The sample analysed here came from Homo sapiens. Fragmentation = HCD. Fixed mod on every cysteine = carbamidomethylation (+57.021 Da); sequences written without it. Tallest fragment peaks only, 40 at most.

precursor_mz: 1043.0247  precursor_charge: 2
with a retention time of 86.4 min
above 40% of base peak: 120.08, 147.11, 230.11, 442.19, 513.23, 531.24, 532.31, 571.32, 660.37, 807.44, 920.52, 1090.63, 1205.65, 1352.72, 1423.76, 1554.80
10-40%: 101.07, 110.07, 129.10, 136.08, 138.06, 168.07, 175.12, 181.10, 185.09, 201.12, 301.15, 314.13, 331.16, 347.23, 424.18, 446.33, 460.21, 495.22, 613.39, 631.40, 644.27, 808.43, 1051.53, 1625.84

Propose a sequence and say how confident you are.
  ETTQAMAFDGIIFQGQSLK - 0.99

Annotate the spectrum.
ion	m/z
y7	807.44
y12	1352.72
y11	1205.65
y10	1090.63
y8	920.52
y13	1423.76
b5-H2O	513.23
y14	1554.80
y5	532.31
int TQ	230.11
Imm-F	120.08
y6	660.37
b5	531.24
y1	147.11
b4-H2O	442.19
y1-H2O	129.10
int TQA	301.15
int SL	201.12
int TTQ	331.16
y15	1625.84
Imm-Q	101.07
y3	347.23
b6-H2O	644.27
b3-H2O	314.13
b4	460.21